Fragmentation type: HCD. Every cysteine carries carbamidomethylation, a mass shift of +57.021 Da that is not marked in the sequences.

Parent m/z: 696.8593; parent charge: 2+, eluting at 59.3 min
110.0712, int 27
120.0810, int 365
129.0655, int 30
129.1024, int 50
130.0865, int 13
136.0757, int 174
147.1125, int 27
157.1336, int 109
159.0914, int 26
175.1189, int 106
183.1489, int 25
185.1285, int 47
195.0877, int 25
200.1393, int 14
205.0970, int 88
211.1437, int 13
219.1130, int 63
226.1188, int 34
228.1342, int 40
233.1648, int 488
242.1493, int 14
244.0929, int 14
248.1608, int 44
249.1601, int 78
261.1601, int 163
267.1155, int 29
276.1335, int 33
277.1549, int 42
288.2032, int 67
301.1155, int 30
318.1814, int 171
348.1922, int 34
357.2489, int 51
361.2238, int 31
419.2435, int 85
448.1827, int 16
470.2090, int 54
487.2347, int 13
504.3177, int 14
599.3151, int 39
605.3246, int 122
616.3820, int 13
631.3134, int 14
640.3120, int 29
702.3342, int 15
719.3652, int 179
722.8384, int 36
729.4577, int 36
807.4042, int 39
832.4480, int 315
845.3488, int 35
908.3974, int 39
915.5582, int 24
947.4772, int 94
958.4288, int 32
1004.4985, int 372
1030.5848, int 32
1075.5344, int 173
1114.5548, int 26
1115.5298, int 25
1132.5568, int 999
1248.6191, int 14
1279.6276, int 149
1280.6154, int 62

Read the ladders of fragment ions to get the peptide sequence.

A precursor at m/z 696.8593 with charge 2+ means a neutral mass of 1391.704 Da.

The y ladder begins at 19.018 (water plus a proton) and is read from the C-terminus:
y1 175.1189: +156.1011 = R
y2 288.2032: +113.0843 = L/I
y3 419.2435: +131.0403 = M
y4 605.3246: +186.0811 = W
y5 719.3652: +114.0406 = N
y6 832.4480: +113.0828 = L/I
y7 947.4772: +115.0292 = D
y8 1004.4985: +57.0213 = G
y9 1075.5344: +71.0359 = A
y10 1132.5568: +57.0224 = G
y11 1279.6276: +147.0708 = F
Subtract the last y ion from the whole peptide (MH+): 113.08 = L/I

b ladder (N-terminus first), start = proton (1.007):
b2 261.1601: +260.1528 = a gap that could be F + L/I
b3 318.1814: +57.0213 = G

The peptide in the match is IFGAGDLNWMLR, at 1391.702 Da by calculation. Note that the steps do not separate L from I.

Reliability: 99%
Assigned peaks: 175.1189 (y1), 288.2032 (y2), 419.2435 (y3), 605.3246 (y4), 719.3652 (y5), 832.4480 (y6), 947.4772 (y7), 1004.4985 (y8), 1075.5344 (y9), 1132.5568 (y10), 1279.6276 (y11), 640.3120 (y11++), 261.1601 (b2), 318.1814 (b3), 702.3342 (y5-NH3), 1114.5548 (y10-H2O), 1115.5298 (y10-NH3), 631.3134 (y11-H2O++), 233.1648 (a2), 129.0655 (internal GA), 200.1393 (internal LN-CO), 205.0970 (internal FG), 228.1342 (internal LN), 244.0929 (internal AGD), 276.1335 (internal FGA), 301.1155 (internal GAGD), 120.0810 (F immonium), 159.0914 (W immonium)